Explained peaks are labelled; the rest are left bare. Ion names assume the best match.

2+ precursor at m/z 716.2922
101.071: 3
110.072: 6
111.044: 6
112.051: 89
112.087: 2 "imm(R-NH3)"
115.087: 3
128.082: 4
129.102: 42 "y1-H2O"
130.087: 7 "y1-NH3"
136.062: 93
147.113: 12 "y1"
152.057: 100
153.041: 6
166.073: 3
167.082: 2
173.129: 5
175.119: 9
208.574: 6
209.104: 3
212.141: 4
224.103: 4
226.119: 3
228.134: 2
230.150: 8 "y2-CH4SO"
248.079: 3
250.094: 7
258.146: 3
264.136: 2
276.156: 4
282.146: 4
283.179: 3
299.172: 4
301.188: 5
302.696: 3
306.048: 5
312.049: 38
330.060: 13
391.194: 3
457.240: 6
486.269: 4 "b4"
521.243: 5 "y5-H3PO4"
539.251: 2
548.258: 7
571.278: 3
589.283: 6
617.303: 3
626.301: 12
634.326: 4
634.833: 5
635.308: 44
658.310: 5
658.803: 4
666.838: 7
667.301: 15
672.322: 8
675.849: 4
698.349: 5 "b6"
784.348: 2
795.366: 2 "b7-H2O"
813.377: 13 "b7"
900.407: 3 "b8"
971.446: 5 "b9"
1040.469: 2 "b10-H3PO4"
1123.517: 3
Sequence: ESLRPDDSAS(+79.97)M(+15.99)K (good)
Modifications: phosphorylation on S10 and oxidation on M11
Molecular formula: C53H91N16O26PS
Theoretical neutral mass: 1430.5749 Da
Precursor error: -3.5 ppm
Share of listed intensity explained: 16%
Cleavages seen: 6 of 11
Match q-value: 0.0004
From protein: R3H domain-containing protein (NCU01019, Q1K8D1)
Protein's organism: Neurospora crassa
Observed mass: 1430.570 Da
Order taken from the database: E1-R4, P5-D6, S10-M11

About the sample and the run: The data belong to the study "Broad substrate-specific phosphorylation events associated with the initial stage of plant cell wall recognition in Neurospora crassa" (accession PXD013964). Material from Neurospora crassa was analysed. Sample details: strain: FGSC 2489; genotype: wild type; medium: Vogel's salts, pre-grown on 2% sucrose; treatment: glucomannodextrins; dose: 2 mM; time: 2 minute; extract: IMAC phosphopeptide enrichment. Enzyme used for proteolysis: trypsin. The measurements were made on Q Exactive.